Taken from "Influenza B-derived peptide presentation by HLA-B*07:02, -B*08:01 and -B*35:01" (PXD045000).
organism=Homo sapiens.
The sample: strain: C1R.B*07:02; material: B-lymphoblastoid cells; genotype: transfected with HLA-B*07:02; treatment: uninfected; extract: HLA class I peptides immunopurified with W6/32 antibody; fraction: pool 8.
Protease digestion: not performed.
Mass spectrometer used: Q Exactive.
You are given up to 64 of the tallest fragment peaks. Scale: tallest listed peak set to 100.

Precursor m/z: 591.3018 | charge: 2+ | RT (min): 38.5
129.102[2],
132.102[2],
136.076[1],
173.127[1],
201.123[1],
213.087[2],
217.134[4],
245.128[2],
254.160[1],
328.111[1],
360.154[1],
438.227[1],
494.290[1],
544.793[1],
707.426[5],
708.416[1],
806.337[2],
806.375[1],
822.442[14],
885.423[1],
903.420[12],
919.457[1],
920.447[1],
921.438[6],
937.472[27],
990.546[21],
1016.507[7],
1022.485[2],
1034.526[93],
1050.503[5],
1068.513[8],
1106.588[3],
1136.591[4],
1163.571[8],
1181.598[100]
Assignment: FPDDGRKSFL
Confidence: 0.99
Close rivals: none
PTMs: none; Molecular formula: C54H80N14O16; Theoretical neutral mass: 1180.5877 Da; Share of listed intensity explained: 81%; Bond coverage: 7 of 9; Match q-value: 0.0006; Protein match: Coiled-coil domain-containing protein 15 (CCDC15, Q0P6D6); Residues: 198-207; Precursor neutral mass: 1180.589 Da
Explained peaks: y1 = 132.102, y4 = 494.290, y6 = 707.426, y7 = 822.442, y8 = 937.472, y9 = 1034.526, b2 = 245.128, b3 = 360.154, b8 = 903.420, b9 = 1050.503, y8-18 = 919.457, y8-17 = 920.447, y9-18 = 1016.507, b8-18 = 885.423, a2 = 217.134, parent = 1181.598, int(PD) = 213.087, int(PDD) = 328.111